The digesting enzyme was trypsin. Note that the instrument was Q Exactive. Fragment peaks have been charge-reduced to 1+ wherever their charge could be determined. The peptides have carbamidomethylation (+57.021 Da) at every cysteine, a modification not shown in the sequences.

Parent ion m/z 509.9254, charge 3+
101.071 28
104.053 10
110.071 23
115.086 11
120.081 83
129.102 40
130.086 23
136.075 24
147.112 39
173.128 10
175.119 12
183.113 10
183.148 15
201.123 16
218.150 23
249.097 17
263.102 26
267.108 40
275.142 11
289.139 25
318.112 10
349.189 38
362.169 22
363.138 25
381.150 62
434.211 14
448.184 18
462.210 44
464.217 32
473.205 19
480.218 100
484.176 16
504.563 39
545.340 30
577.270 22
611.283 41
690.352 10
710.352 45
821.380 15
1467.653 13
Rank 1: EHNVPLQVFDMAK
Chance of being right: 0.99
Molecular formula: C68H106N18O20S | Precursor mass error: -0.5 ppm | Cleavages seen: 11 of 12 | Order not fixed by the main ion series: E1-H2
Peaks accounted for: 480.218 b4; 120.081 immonium F; 381.150 b3; 710.352 y6; 462.210 b4-H2O; 611.283 y5; 129.102 y1-H2O; 267.108 b2; 147.112 y1; 349.189 y3; 464.217 y4; 101.071 immonium Q; 263.102 internal-FD; 289.139 b5²⁺; 363.138 b3-H2O; 218.150 y2; 110.071 immonium H; 130.086 y1-NH3; 577.270 b5; 362.169 internal-VFD; 249.097 b2-H2O; 201.123 y2-NH3; 821.380 y7-NH3; 104.053 immonium M; 690.352 b6; 318.112 internal-DMA